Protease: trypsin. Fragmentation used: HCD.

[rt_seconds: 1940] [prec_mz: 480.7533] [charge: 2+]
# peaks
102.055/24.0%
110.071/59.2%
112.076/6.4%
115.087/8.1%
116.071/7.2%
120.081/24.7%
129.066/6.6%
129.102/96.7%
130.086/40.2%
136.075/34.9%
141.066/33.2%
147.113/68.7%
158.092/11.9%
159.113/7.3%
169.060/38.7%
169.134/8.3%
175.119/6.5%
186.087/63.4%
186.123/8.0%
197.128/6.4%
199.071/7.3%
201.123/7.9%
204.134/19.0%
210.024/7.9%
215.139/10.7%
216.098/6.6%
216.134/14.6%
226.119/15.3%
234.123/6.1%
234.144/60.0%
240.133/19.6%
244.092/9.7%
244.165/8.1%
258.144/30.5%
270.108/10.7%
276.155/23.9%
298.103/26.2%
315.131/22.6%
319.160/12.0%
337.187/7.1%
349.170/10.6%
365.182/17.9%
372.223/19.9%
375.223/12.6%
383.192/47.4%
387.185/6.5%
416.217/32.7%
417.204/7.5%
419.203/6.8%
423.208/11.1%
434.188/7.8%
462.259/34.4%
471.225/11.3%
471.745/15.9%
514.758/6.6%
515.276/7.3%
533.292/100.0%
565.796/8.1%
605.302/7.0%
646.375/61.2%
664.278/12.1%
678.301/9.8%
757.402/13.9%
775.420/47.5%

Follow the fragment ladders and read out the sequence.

The precursor sits at m/z 480.7533 with charge 2+, so the neutral mass is 959.492 Da.

y-ion series, C-terminus onward, starting at 19.018 (water plus a proton):
y1 147.113: +128.095 = K
y2 276.155: +129.042 = E
y3 375.223: +99.068 = V
y4 462.259: +87.036 = S
y5 533.292: +71.033 = A
y6 646.375: +113.083 = L/I
y7 775.420: +129.045 = E
Whole peptide (MH+) minus the last y ion: 185.08 = a gap, perhaps A + N, or G + Q

Beginning at a proton (1.007), read the b ions from the N-terminus:
b2 186.087: +185.080 = a gap, perhaps A + N, or G + Q
b3 315.131: +129.044 = E

These singly charged ions give only part of the sequence: [185.080 Da]ELASVEK. Read L as L or I.

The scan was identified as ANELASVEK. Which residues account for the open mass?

185.080 = AN (calculated 185.080)
Calculated mass 959.492 Da; observed 959.492 Da.

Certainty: 99%
Peak annotations: 102.055 is imm E, 129.102 is y1-H2O, 130.086 is y1-NH3, 147.113 is y1, 158.092 is a2, 169.060 is b2-NH3, 186.087 is b2, 216.098 is int NE-CO, 244.092 is int NE, 258.144 is y2-H2O, 276.155 is y2, 298.103 is b3-NH3, 315.131 is b3, 375.223 is y3, 387.185 is int ASVE, 462.259 is y4, 471.745 is p-H2O++, 515.276 is y5-H2O, 533.292 is y5, 646.375 is y6, 757.402 is y7-H2O, 775.420 is y7